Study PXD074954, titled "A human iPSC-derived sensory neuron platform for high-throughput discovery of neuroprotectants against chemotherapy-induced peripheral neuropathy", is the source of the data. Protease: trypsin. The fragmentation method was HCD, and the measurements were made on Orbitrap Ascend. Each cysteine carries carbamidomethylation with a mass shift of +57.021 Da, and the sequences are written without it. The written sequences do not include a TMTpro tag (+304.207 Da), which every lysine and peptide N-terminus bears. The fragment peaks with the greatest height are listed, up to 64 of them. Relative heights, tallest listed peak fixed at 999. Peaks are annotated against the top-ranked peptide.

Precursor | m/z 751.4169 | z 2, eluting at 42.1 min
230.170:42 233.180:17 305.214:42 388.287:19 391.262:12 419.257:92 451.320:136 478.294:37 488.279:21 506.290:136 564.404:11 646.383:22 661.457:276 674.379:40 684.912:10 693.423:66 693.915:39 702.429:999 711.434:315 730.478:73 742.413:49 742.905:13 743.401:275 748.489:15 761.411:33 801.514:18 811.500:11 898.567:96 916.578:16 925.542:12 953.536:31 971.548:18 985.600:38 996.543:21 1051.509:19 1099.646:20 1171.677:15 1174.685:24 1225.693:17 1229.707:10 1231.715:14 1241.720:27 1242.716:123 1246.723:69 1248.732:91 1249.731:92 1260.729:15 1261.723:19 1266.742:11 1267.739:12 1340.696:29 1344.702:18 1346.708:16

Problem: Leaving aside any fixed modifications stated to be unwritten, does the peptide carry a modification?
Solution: Reportable modification: yes; phosphorylation on S5.

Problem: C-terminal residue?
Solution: Lysine, written K.

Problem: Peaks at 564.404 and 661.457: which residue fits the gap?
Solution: Spacing 97.053 -> proline (P), residue mass 97.053.

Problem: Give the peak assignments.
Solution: p-H3PO4 2+ = 702.429; y3 = 661.457; b5-H3PO4 = 743.401; y1 = 451.320; b2 = 506.290; y6-H3PO4 = 898.567; b1 = 419.257; y4-H3PO4 = 730.478; p-H2O 2+ = 742.413; cleaved tag = 305.214; b4 = 674.379; y7-H3PO4 = 985.600; a2 = 478.294; b7-H3PO4 = 953.536; a4 = 646.383; b2-H2O = 488.279; y6 = 996.543; b7 = 1051.509; y5-H3PO4 = 801.514; p-NH3 2+ = 742.905; a1 = 391.262; y2 = 564.404

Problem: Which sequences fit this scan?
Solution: NSPAS(ph)PLK
Match probability: 0.99